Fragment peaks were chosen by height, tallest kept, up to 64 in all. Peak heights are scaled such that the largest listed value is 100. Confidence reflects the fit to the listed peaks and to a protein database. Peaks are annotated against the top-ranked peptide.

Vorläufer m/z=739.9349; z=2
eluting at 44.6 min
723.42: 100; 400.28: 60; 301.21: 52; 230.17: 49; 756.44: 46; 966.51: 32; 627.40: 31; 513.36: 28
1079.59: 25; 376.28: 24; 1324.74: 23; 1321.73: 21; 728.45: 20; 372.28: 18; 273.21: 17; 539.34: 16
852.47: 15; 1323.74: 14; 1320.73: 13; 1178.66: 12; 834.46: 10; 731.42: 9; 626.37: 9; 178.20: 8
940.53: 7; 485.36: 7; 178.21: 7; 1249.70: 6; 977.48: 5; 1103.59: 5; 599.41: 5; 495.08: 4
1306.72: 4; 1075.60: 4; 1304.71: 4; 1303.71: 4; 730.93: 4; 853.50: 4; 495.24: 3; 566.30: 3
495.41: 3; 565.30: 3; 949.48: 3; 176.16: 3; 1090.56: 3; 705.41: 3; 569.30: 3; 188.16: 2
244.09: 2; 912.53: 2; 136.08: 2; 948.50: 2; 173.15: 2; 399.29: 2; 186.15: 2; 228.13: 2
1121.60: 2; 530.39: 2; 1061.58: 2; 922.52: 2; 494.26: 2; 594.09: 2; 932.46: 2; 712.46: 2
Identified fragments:
136.08: imm Y
228.13: int IN
230.17: whole tag
244.09: int NE
273.21: a1
301.21: b1
372.28: a2
376.28: y1
400.28: b2
485.36: a3
513.36: b3
539.34: y2
599.41: a4
626.37: y3
627.40: b4
705.41: y4-H2O
723.42: y4
728.45: a5
730.93: p-H2O^2
731.42: p-NH3^2
756.44: b5
834.46: y5-H2O
852.47: y5
853.50: b6
912.53: a7
922.52: b7-H2O
940.53: b7
948.50: y6-H2O
949.48: y6-NH3
966.51: y6
1061.58: y7-H2O
1075.60: a8
1079.59: y7
1103.59: b8
1178.66: y8
Likeliest peptide: [TMT6plex]-AVINEPSYK[TMT6plex] (99%)
Mods: a TMT 6/10/11-plex tag on the N-terminus and a TMT 6/10/11-plex tag on K9
Theoretical neutral mass: 1477.8546 Da
Mass error: +0.4 ppm
Matched intensity: 80%
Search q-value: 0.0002
Protein match: UDP-glucuronosyltransferase 2A3 (Ugt2a3, Q8BWQ1)
Position in protein: 431-439
Taxon: Mus musculus
Observed mass: 1477.855 Da
Order taken from the database: none

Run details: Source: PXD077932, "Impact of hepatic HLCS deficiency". The origin of the sample is Mus musculus. The sample: run type: fraction series; material: liver; genotype: Hlcs floxed; time: 24 h fasted; tmt mix: eGFP-injected control and iCre-injected Hlcs liver knockout; fraction: 4. Proteins were cut into peptides with trypsin. Data were collected with HCD fragmentation on Orbitrap Fusion Lumos.